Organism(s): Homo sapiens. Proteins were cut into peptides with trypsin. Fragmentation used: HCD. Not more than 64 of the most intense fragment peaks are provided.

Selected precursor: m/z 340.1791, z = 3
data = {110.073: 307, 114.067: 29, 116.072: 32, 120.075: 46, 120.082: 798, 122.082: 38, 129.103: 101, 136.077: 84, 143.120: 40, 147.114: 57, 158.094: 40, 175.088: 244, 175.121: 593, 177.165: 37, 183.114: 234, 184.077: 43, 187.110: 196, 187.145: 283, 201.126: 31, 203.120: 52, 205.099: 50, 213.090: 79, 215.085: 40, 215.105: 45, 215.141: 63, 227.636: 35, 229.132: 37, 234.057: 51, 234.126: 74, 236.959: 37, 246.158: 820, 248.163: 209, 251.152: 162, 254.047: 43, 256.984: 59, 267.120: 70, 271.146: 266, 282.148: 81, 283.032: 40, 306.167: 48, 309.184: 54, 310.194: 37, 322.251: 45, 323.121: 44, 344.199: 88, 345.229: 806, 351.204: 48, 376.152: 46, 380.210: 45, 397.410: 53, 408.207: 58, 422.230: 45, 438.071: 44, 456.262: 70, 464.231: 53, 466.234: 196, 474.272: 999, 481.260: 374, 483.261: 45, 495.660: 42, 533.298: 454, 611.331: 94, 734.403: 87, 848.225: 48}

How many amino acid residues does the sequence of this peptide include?
Residues: 8.

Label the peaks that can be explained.
175.12,y_1 +R
246.16,y_2 +A
345.23,y_3 +V
474.27,y_4 +E
611.33,y_5 +H
306.17,y_5++
158.09,y_1-NH3
229.13,y_2-NH3
456.26,y_4-H2O
344.20,b_3-CH4SO
481.26,b_4-CH4SO
267.12,a_2
251.15,internal LH
110.07,immonium H
120.08,immonium F

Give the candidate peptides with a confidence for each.
M(+15.99)FLHEVAR
Assignment confidence: very strong, 99%